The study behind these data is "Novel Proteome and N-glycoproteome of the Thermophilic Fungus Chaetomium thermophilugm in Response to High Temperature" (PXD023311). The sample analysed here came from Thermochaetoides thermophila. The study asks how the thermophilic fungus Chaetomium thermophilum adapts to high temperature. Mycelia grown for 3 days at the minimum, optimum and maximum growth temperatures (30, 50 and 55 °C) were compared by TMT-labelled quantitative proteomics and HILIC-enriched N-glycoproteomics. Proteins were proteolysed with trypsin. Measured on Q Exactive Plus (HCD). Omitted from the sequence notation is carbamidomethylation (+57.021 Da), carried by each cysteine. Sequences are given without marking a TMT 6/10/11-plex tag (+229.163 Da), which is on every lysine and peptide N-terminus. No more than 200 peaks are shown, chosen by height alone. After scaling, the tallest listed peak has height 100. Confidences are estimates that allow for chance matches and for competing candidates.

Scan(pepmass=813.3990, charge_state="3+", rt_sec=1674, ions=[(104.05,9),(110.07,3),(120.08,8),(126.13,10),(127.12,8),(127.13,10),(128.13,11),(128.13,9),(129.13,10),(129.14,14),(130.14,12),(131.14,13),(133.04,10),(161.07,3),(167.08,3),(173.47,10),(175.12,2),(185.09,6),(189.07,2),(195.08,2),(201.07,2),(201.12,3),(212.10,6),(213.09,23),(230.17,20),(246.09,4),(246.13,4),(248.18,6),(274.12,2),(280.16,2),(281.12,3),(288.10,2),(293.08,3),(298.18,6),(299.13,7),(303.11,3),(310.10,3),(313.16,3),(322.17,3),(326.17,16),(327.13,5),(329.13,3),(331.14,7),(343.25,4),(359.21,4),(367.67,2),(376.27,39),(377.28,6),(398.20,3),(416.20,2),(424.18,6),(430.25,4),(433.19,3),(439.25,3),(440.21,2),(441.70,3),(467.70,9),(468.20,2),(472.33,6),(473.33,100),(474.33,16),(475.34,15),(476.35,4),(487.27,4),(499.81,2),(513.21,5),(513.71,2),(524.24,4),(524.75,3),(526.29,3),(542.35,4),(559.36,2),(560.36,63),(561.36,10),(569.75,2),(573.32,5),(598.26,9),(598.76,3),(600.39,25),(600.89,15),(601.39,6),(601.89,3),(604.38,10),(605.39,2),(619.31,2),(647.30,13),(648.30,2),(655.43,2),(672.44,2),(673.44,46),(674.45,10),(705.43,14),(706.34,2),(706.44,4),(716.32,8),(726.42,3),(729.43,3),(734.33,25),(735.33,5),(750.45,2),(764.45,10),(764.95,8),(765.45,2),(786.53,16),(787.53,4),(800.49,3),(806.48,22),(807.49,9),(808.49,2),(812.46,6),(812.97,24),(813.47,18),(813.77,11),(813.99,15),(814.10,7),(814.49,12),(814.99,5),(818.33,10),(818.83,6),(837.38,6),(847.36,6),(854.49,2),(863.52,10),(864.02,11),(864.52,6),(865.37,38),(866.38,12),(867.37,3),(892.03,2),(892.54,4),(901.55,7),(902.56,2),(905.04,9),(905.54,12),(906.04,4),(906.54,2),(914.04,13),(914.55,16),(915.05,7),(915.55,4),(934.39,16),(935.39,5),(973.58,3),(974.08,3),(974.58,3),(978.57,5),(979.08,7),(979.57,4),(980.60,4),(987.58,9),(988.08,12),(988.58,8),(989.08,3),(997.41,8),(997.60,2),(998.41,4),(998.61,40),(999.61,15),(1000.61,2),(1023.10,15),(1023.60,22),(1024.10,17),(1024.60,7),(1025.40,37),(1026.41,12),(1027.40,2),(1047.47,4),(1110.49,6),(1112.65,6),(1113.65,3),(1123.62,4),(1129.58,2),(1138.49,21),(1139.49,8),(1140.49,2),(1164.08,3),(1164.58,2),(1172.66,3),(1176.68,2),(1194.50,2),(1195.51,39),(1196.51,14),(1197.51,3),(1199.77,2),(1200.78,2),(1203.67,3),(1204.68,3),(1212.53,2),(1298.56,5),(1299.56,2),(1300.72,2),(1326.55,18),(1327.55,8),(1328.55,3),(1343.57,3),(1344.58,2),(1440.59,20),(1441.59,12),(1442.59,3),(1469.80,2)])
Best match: EAGCSMCLGMNPDILSPK, probability 99%
Mods: only the fixed ones
Elemental formula: C96[13C]8H174N24[15N]2O32S4
Precursor mass error: -5.2 ppm
Matched intensity: 59%
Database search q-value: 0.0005
Source protein: 3-isopropylmalate dehydratase (CTHT_0030240, G0S3Q4)
Position in protein: 418-435
Residues whose order the peaks leave open: none
Annotated peaks:
| m/z | ion |
|---|---|
| 104.05 | M immonium |
| 126.13 | tag reporter |
| 127.12 | tag reporter |
| 127.13 | tag reporter |
| 128.13 | tag reporter |
| 128.13 | tag reporter |
| 129.13 | tag reporter |
| 129.14 | tag reporter |
| 130.14 | tag reporter |
| 131.14 | tag reporter |
| 133.04 | C(cam) immonium |
| 161.07 | internal-GM-CO |
| 167.08 | internal-SP-H2O |
| 185.09 | internal-SP |
| 189.07 | internal-GM |
| 201.12 | internal-LS |
| 212.10 | internal-NP |
| 213.09 | internal-PD |
| 230.17 | intact tag |
| 246.09 | internal-MN |
| 246.13 | internal-CL-CO |
| 274.12 | internal-CL |
| 280.16 | internal-LSP-H2O |
| 298.18 | internal-LSP |
| 303.11 | internal-GMN |
| 326.17 | internal-PDI |
| 327.13 | internal-NPD |
| 331.14 | internal-CLG |
| 359.21 | b1 |
| 376.27 | y1 |
| 377.28 | y1 iso1 |
| 416.20 | internal-LGMN |
| 430.25 | b2 |
| 439.25 | internal-PDIL |
| 440.21 | internal-NPDI |
| 473.33 | y2 |
| 474.33 | y2 iso1 |
| 487.27 | b3 |
| 499.81 | y7++ |
| 526.29 | internal-PDILS |
| 542.35 | y3-H2O |
| 560.36 | y3 |
| 561.36 | y3 iso1 |
| 619.31 | a4 |
| 647.30 | b4 |
| 648.30 | b4 iso1 |
| 655.43 | y4-H2O |
| 673.44 | y4 |
| 674.45 | y4 iso1 |
| 706.34 | a5 |
| 716.32 | b5-H2O |
| 734.33 | b5 |
| 735.33 | b5 iso1 |
| 786.53 | y5 |
| 787.53 | y5 iso1 |
| 837.38 | a6 |
| 847.36 | b6-H2O |
| 865.37 | b6 |
| 866.38 | b6 iso1 |
| 901.55 | y6 |
| 902.56 | y6 iso1 |
| 980.60 | y7-H2O |
| 997.41 | a7 |
| 998.41 | a7 iso1 |
| 998.61 | y7 |
| 999.61 | y7 iso1 |
| 1000.61 | y7 iso2 |
| 1025.40 | b7 |
| 1026.41 | b7 iso1 |
| 1027.40 | b7 iso2 |
| 1110.49 | a8 |
| 1112.65 | y8 |
| 1113.65 | y8 iso1 |
| 1138.49 | b8 |
| 1139.49 | b8 iso1 |
| 1140.49 | b8 iso2 |
| 1195.51 | b9 |
| 1196.51 | b9 iso1 |
| 1197.51 | b9 iso2 |
| 1298.56 | a10 |
| 1299.56 | a10 iso1 |
| 1300.72 | y10 |
| 1326.55 | b10 |
| 1327.55 | b10 iso1 |
| 1328.55 | b10 iso2 |
| 1440.59 | b11 |
| 1441.59 | b11 iso1 |
| 1442.59 | b11 iso2 |